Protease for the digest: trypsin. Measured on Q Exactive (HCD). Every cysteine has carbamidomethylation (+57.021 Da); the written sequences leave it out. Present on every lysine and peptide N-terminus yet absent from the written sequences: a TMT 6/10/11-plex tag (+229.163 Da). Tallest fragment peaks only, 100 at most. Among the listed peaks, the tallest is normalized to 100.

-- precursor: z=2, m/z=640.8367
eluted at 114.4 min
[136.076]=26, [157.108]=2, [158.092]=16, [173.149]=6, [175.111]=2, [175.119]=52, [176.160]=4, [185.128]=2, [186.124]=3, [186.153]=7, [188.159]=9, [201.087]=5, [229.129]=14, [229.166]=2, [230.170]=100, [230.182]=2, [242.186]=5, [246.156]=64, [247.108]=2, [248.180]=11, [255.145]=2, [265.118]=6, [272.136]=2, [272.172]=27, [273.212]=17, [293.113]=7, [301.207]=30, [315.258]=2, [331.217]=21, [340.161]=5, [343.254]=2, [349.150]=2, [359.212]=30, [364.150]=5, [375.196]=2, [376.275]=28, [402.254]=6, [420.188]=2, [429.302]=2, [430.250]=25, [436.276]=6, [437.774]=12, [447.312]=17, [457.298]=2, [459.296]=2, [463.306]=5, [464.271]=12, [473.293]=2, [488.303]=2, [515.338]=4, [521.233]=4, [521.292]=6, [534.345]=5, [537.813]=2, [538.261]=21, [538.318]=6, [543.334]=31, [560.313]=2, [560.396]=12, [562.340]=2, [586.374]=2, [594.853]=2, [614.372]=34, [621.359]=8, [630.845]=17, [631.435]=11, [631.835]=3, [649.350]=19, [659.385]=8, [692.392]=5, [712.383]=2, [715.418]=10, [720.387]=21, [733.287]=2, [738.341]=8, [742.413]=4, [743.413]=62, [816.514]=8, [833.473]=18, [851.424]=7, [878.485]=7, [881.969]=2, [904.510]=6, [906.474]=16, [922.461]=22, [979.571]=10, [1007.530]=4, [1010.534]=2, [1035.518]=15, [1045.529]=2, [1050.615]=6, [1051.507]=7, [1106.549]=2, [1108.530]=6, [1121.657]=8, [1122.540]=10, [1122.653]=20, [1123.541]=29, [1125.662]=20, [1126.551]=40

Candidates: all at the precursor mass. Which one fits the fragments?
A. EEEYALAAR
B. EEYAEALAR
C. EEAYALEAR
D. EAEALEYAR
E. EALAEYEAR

Select E (EALAEYEAR).

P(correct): 99%
Explained peaks: 175.119 [y1]; 246.156 [y2]; 375.196 [y3]; 538.261 [y4]; 738.341 [y6]; 851.424 [y7]; 922.461 [y8]; 359.212 [b1]; 430.250 [b2]; 543.334 [b3]; 614.372 [b4]; 743.413 [b5]; 906.474 [b6]; 1035.518 [b7]; 1106.549 [b8]; 157.108 [y1-H2O]; 158.092 [y1-NH3]; 229.129 [y2-NH3]; 521.233 [y4-NH3]; 331.217 [a1]; 402.254 [a2]; 515.338 [a3]; 586.374 [a4]; 715.418 [a5]; 878.485 [a6]; 1007.530 [a7]; 631.835 [precursor-H2O^2]; 185.128 [int(AL)]; 201.087 [int(AE)]; 265.118 [int(EY-CO)]; 293.113 [int(EY)]; 364.150 [int(AEY)]; 136.076 [immonium Y]; 230.170 [cleaved tag]
Another precursor seems to contribute: AYGQALAK, 2+, precursor 640.39. Ions: 376.275 [y1]; 447.312 [y2]; 464.271 [b2]; 521.292 [b3]; 560.396 [y3]; 631.435 [y4]; 649.350 [b4]; 720.387 [b5]; 816.514 [y6]; 833.473 [b6]; 904.510 [b7]; 979.571 [y7]